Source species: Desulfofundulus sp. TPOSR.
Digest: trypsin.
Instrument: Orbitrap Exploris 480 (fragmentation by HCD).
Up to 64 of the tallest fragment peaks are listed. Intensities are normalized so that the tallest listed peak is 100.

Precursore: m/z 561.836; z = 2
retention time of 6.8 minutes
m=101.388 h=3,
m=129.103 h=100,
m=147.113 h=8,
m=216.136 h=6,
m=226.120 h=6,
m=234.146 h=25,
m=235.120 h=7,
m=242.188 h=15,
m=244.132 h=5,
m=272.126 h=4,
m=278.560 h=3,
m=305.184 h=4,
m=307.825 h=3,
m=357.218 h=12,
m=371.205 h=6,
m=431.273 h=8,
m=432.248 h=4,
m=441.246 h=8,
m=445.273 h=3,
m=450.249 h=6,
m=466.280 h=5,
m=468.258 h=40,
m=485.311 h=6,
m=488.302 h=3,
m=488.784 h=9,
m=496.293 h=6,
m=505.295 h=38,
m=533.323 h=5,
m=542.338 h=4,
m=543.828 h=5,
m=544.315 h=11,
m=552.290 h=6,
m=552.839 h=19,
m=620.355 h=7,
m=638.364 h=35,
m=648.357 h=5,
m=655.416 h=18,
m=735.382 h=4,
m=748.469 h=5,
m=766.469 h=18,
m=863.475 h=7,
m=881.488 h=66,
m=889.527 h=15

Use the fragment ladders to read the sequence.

Precursor m/z 561.836, charge 2+, neutral mass 1121.657 Da.

The y series goes from the C-terminus, and its starting value is water plus a proton (19.018):
y1 147.113: +128.095 = K
y2 234.146: +87.033 = S
y3 371.205: +137.059 = H
y4 468.258: +97.053 = P
y6 638.364: +170.106 = a gap (could be A + V, or G + L/I, in either order)
y8 881.488: +243.124 = a gap (could be D + K, or R + S, in either order)
From: last y ion; to: whole peptide (MH+); difference: 241.18 = a gap (could be K + L/I, in either order)

Starting from a proton (1.007), the b series reads from the N-terminus:
b2 242.188: +241.181 = a gap (could be K + L/I, in either order)
b3 357.218: +115.030 = D
b4 485.311: +128.093 = K
b5 542.338: +57.027 = G
b6 655.416: +113.078 = L/I
b8 889.527: +234.111 = a gap (could be A + Y, or F + S, or H + P, in either order)
Step from the last b ion to MH+ less water: 215.13 = a gap (could be K + S, in either order)

The steps fix [241.181]DKGLPHSK, where a mass stands for residues that they leave open. Any L could be I.

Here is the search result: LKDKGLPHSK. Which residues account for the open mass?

LK weighs 241.179, for the gap of 241.181.
The peptide's calculated mass is 1121.656 Da.

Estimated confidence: very high, 99%
Assigned peaks: 129.103 = y(1)-H2O; 147.113 = y(1); 216.136 = y(2)-H2O; 234.146 = y(2); 235.120 = int. PH; 242.188 = b(2); 244.132 = int. KD; 357.218 = b(3); 371.205 = y(3); 441.246 = y(8)^2+; 445.273 = b(8)^2+; 450.249 = y(4)-H2O; 468.258 = y(4); 485.311 = b(4); 488.784 = b(9)^2+; 496.293 = y(9)-H2O^2+; 505.295 = y(9)^2+; 542.338 = b(5); 620.355 = y(6)-H2O; 638.364 = y(6); 655.416 = b(6); 863.475 = y(8)-H2O; 881.488 = y(8); 889.527 = b(8)